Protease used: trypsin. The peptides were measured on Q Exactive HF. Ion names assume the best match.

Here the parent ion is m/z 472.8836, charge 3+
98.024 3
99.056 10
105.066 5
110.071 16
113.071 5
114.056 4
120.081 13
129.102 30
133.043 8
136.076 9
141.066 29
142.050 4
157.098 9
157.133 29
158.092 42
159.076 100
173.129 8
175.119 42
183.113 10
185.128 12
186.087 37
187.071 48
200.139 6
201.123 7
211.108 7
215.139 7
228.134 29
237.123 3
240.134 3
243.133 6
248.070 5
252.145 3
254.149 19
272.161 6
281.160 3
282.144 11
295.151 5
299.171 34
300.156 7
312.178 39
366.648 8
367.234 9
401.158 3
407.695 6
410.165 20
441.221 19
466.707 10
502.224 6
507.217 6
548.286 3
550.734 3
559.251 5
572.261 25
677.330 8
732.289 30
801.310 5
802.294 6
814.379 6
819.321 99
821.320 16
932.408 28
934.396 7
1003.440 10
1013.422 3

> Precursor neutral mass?
1415.629 Da, calculated as (m/z − 1.00728) × 3.

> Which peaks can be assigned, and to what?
{"159.076": "a2", "819.321": "y6", "187.071": "b2", "175.119": "y1", "158.092": "y1-NH3", "312.178": "y2", "186.087": "internal NA", "299.171": "internal ALN", "732.289": "y5", "228.134": "internal LN", "157.133": "internal AL-CO", "932.408": "y7", "572.261": "y4", "410.165": "y6^2", "441.221": "y3", "110.071": "immonium H", "185.128": "internal AL", "282.144": "b3-H2O", "1003.440": "y8", "466.707": "y7^2", "183.113": "internal LS-H2O", "173.129": "internal LS-CO", "366.648": "y5^2", "133.043": "immonium C(cam)", "300.156": "b3", "201.123": "internal LS", "200.139": "internal LN-CO", "502.224": "y8^2", "802.294": "y6-NH3", "272.161": "a3", "248.070": "internal SC[+57.0215]", "801.310": "y6-H2O", "295.151": "y2-NH3", "559.251": "y9^2", "550.734": "y9-NH3^2", "401.158": "y6-H2O^2"}

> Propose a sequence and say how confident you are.
DALNALSC[+57.0215]MEHR
Estimated confidence: high, 99%

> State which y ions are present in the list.
y1, y2, y3, y4, y5, y6, y7, y8 and y9.

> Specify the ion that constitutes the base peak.
m/z 159.076 is assigned as a2, that is, the first 2 residues (DA), charge 1+, minus CO.